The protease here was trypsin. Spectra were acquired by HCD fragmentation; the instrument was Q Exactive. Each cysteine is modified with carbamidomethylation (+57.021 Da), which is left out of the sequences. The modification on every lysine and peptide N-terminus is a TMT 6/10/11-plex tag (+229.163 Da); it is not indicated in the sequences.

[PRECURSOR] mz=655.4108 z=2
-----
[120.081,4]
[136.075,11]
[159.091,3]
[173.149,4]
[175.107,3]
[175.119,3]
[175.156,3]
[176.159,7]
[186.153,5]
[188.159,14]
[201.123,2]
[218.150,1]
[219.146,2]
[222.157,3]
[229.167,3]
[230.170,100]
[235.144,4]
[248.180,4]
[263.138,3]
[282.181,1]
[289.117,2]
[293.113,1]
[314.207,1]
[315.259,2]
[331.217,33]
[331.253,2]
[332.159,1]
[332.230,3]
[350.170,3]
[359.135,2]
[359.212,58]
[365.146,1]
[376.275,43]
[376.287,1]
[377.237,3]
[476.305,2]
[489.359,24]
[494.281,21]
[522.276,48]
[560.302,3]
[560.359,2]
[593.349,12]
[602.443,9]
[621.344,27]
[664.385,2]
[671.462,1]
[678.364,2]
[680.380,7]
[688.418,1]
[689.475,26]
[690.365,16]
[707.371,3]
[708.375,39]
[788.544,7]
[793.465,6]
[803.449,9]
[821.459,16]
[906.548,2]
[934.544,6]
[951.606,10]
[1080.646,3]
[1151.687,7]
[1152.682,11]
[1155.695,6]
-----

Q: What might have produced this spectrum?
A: EYVSLLK
Match probability: 99%

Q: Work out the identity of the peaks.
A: 136.075 is Imm-Y, 201.123 is internal SL, 230.170 is tag ion, 235.144 is internal YV-CO, 263.138 is internal YV, 314.207 is internal SLL, 331.217 is a1, 332.159 is internal YVS-H2O, 350.170 is internal YVS, 359.212 is b1, 376.275 is y1, 476.305 is y6++, 489.359 is y2, 494.281 is a2, 522.276 is b2, 593.349 is a3, 602.443 is y3, 621.344 is b3, 671.462 is y4-H2O, 680.380 is a4, 689.475 is y4, 690.365 is b4-H2O, 708.375 is b4, 788.544 is y5, 793.465 is a5, 803.449 is b5-H2O, 821.459 is b5, 906.548 is a6, 934.544 is b6, 951.606 is y6

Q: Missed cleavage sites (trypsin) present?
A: Zero.

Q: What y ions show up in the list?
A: y1, y2, y3, y4, y5 and y6.

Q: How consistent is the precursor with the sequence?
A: The calculated m/z comes out at 655.4102, for an error of +0.9 ppm.

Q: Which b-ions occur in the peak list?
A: b1, b2, b3, b4, b5 and b6.